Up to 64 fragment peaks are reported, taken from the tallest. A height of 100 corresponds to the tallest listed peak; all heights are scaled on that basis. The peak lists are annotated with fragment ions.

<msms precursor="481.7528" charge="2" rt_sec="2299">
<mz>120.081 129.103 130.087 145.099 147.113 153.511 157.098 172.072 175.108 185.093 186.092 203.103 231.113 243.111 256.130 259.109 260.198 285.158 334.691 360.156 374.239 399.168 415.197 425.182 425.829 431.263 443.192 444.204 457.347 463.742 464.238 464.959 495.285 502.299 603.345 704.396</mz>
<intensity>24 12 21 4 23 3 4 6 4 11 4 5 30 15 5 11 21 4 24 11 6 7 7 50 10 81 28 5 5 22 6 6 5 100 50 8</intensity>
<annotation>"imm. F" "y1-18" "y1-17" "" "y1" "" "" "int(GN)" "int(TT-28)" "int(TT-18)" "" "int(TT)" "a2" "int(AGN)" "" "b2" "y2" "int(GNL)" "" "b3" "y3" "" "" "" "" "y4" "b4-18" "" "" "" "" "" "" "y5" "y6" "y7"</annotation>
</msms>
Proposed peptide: [-17.0265]-QFTTAGNLK (very strong)
PTMs: cyclisation to pyroglutamate on the N-terminus
Intensity explained: 74%
Source protein: Zinc finger protein 410 (ZNF410, Q86VK4)
Position in protein: 289-297
Protein's organism: Homo sapiens
Neutral mass: 961.491 Da
Stretches of unproven order: Q1-F2

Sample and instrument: organism=Homo sapiens. Protein cleavage by trypsin. For these spectra the fragmentation method was HCD.